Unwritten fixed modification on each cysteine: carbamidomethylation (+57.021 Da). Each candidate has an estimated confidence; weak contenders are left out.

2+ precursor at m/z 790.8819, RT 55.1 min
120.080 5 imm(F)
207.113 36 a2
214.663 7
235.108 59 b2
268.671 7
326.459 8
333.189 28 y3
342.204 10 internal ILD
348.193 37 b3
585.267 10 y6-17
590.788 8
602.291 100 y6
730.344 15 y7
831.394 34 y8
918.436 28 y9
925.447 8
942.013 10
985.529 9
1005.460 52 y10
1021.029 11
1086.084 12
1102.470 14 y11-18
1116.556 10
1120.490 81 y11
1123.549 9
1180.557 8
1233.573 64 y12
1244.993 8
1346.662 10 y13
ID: SFILDSSTQPGDASR, 0.99
Chemical formula: C66H105N19O26
Explained intensity: 83%
Protein match: pyruvate kinase (PYKII, A0A125YUJ7)
Protein's organism: Toxoplasma gondii
Neutral mass: 1579.749 Da

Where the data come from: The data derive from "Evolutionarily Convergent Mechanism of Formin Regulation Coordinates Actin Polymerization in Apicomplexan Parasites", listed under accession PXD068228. Material from Toxoplasma gondii ME49 was analysed. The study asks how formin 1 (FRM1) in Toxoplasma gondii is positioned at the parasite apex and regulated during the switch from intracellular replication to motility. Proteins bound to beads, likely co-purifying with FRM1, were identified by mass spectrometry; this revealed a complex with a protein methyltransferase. Sample conditions: strain: ME49; extract: in-gel tryptic digest. enzyme=trypsin. For these measurements the instrument was Orbitrap Eclipse.